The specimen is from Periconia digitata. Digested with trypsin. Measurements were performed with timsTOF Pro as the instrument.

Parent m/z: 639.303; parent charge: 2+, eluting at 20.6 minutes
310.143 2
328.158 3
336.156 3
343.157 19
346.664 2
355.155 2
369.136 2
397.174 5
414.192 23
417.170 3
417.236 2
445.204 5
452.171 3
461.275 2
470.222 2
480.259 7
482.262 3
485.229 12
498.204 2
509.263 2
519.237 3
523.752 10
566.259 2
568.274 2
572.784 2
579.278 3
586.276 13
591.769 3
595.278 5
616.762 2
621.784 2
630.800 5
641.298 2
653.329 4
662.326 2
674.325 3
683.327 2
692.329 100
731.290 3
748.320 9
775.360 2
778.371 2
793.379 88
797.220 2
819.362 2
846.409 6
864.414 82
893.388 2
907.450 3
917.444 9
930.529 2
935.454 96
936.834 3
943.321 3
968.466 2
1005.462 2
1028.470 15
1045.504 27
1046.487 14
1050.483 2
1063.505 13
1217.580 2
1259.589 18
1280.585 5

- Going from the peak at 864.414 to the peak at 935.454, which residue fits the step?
  Observed difference: 71.040. Matching residue: alanine (A). Residue mass: 71.037.

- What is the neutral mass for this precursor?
  M = (m/z − 1.00728) × 2 = 1276.591 Da.

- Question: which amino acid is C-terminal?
  Histidine (H)

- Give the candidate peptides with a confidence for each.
  DVQAATPDGLGPH
Estimated confidence: almost certain, 99%

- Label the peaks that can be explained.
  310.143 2 y3
328.158 3 n/a
336.156 3 n/a
343.157 19 b3
346.664 2 y7^2
355.155 2 n/a
369.136 2 n/a
397.174 5 b4-NH3
414.192 23 b4
417.170 3 n/a
417.236 2 n/a
445.204 5 n/a
452.171 3 n/a
461.275 2 n/a
470.222 2 n/a
480.259 7 y5
482.262 3 n/a
485.229 12 b5
498.204 2 n/a
509.263 2 n/a
519.237 3 n/a
523.752 10 y11-NH3^2
566.259 2 n/a
568.274 2 b6-H2O
572.784 2 y12-H2O^2
579.278 3 n/a
586.276 13 b6
591.769 3 n/a
595.278 5 y6
616.762 2 n/a
621.784 2 n/a
630.800 5 p-NH3^2
641.298 2 n/a
653.329 4 n/a
662.326 2 n/a
674.325 3 y7-H2O
683.327 2 b7
692.329 100 y7
731.290 3 n/a
748.320 9 n/a
775.360 2 y8-H2O
778.371 2 n/a
793.379 88 y8
797.220 2 n/a
819.362 2 n/a
846.409 6 y9-H2O
864.414 82 y9
893.388 2 n/a
907.450 3 n/a
917.444 9 y10-H2O
930.529 2 n/a
935.454 96 y10
936.834 3 n/a
943.321 3 n/a
968.466 2 b10
1005.462 2 n/a
1028.470 15 n/a
1045.504 27 y11-H2O
1046.487 14 y11-NH3
1050.483 2 n/a
1063.505 13 y11
1217.580 2 n/a
1259.589 18 n/a
1280.585 5 n/a

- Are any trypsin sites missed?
  Zero missed sites.

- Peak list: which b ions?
  b3, b4, b5, b6, b7 and b10.

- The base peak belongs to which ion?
  At m/z 692.329 the ion is y7, which denotes the last 7 residues (PDGLGPH), charge 1+.

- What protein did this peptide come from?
  alcohol dehydrogenase (PDIGIT_LOCUS2029, A0A9W4U311), residues 233 to 245.